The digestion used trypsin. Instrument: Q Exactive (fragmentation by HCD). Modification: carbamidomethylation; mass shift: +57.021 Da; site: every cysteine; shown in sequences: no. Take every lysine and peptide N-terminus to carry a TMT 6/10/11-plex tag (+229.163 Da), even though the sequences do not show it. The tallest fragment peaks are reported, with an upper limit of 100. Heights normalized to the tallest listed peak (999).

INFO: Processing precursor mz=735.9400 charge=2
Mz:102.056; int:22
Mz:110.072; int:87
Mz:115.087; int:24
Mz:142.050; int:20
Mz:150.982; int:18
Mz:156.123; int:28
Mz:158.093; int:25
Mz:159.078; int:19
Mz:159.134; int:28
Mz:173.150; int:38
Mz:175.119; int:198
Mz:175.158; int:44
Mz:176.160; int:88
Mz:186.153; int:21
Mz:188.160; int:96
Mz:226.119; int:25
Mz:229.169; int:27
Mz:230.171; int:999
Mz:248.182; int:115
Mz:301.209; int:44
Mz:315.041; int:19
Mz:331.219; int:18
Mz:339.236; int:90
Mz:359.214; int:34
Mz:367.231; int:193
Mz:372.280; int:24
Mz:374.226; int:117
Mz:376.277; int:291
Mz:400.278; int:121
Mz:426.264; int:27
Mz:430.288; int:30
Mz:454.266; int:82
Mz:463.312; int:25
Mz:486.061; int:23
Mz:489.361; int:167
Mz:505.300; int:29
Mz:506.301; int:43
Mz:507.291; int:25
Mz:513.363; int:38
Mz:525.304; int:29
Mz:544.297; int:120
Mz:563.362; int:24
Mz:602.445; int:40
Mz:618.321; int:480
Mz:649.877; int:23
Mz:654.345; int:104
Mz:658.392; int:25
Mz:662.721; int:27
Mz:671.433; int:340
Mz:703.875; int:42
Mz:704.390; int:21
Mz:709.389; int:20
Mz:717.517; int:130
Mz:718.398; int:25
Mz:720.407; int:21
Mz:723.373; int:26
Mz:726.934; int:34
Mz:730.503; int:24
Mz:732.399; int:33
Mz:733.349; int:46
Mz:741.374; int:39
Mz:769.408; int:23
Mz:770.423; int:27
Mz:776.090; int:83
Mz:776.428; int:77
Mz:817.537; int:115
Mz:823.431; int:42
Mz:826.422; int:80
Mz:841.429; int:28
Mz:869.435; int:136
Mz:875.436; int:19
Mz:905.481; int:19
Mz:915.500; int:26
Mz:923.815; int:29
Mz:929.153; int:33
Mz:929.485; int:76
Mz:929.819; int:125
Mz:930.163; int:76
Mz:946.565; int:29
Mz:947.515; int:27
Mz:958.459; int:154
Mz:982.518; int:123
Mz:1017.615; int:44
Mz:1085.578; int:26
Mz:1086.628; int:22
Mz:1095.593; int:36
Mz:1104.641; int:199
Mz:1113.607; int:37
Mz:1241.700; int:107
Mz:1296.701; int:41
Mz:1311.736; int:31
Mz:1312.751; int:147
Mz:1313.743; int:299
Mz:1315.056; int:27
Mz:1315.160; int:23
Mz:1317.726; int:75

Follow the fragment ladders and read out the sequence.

The neutral mass of the precursor (m/z 735.9400, 2+) is 1469.865 Da.

With water plus a proton (19.018) as the starting point, the y ladder from the C-terminus reads:
y1 376.277: +357.259 = K(+229.16)
y2 489.361: +113.084 = L/I
y3 602.445: +113.084 = L/I
y4 730.503: +128.058 = Q
y5 817.537: +87.034 = S
y7 1017.615: +200.078 = a gap consistent with A + E
y8 1104.641: +87.026 = S
Beyond the last y ion, up to the whole peptide (MH+): 366.23 = H with the terminal +229.16

The b series is read from the N-terminus and starts from a proton (1.007):
b1 367.231: +366.224 = H with the terminal +229.16
b2 454.266: +87.035 = S
b3 525.304: +71.038 = A
b4 654.345: +129.041 = E
b5 741.374: +87.029 = S
b6 869.435: +128.061 = Q
b7 982.518: +113.083 = L/I
b8 1095.593: +113.075 = L/I
Mass difference, last b ion to MH+ minus H2O: 357.27 = K(+229.16)

The spectrum matches HSAESQILK, whose calculated mass is 1469.861 Da. The masses do not tell L from I, so that choice is not read from the ladders.

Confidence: firm, 99%
Identified fragments:
376.277	y(1) +K
489.361	y(2) +L
602.445	y(3) +I
730.503	y(4) +Q
817.537	y(5) +S
1017.615	y(7) +AE
1104.641	y(8) +S
367.231	b(1) +H
454.266	b(2) +S
525.304	b(3) +A
654.345	b(4) +E
741.374	b(5) +S
869.435	b(6) +Q
982.518	b(7) +I
1095.593	b(8) +L
1086.628	y(8)-H2O
507.291	b(3)-H2O
723.373	b(5)-H2O
339.236	a(1)
426.264	a(2)
726.934	prec-H2O++
102.056	imm E
110.072	imm H
230.171	intact tag